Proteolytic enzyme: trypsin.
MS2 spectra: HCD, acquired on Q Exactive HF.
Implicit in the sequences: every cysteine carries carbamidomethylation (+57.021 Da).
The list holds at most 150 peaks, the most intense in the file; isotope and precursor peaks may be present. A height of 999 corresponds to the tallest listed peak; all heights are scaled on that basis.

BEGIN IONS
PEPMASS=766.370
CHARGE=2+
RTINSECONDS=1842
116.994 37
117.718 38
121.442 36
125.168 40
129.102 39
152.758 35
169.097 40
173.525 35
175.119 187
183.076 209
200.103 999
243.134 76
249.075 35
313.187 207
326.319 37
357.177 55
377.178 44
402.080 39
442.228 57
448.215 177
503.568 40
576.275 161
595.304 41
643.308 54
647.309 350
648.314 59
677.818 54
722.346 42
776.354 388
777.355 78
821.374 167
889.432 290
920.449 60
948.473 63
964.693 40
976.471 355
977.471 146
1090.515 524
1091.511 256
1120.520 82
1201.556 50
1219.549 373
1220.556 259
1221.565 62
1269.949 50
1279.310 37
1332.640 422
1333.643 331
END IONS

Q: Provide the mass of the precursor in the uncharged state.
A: 1530.725 Da, obtained as 2 × (m/z − 1.00728).

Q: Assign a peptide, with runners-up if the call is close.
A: AQLENSLEAQASDR - 0.99

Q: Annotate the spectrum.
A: 175.119 (y1) | 183.076 (b2-NH3) | 200.103 (b2) | 243.134 (LE internal) | 313.187 (b3) | 357.177 (LEN internal) | 377.178 (y3) | 442.228 (b4) | 448.215 (y4) | 576.275 (y5) | 643.308 (b6) | 647.309 (y6) | 648.314 (y6 13C) | 722.346 (y13-NH3^2+) | 776.354 (y7) | 777.355 (y7 13C) | 889.432 (y8) | 976.471 (y9) | 977.471 (y9 13C) | 1090.515 (y10) | 1091.511 (y10 13C) | 1201.556 (y11-H2O) | 1219.549 (y11) | 1220.556 (y11 13C) | 1221.565 (y11 13C2) | 1332.640 (y12) | 1333.643 (y12 13C)